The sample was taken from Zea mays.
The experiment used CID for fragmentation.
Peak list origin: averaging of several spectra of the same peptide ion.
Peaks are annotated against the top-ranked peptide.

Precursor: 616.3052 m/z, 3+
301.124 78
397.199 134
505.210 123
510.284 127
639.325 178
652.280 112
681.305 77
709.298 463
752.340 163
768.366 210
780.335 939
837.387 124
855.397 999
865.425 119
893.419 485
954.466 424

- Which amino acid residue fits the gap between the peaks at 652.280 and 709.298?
  The gap comes to 57.018. The residue that fits is glycine (G), residue mass 57.021.

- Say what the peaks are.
  397.199 y3 +SYK, 510.284 y4 +L, 639.325 y5 +E, 768.366 y6 +E, 855.397 y7 +S, 954.466 y8 +V, 301.124 b2 +HY, 505.210 b4 +FG, 652.280 b5 +F, 709.298 b6 +G, 780.335 b7 +A, 893.419 b8 +L, 837.387 y7-H2O, 681.305 a6, 752.340 a7, 865.425 a8

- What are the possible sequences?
  1) HYFGFGALVSEELSYK (0.99)

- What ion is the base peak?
  Peak m/z 855.397 -> y7: the last 7 residues (SEELSYK), charge 1+.

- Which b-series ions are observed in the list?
  b2, b4, b5, b6, b7 and b8.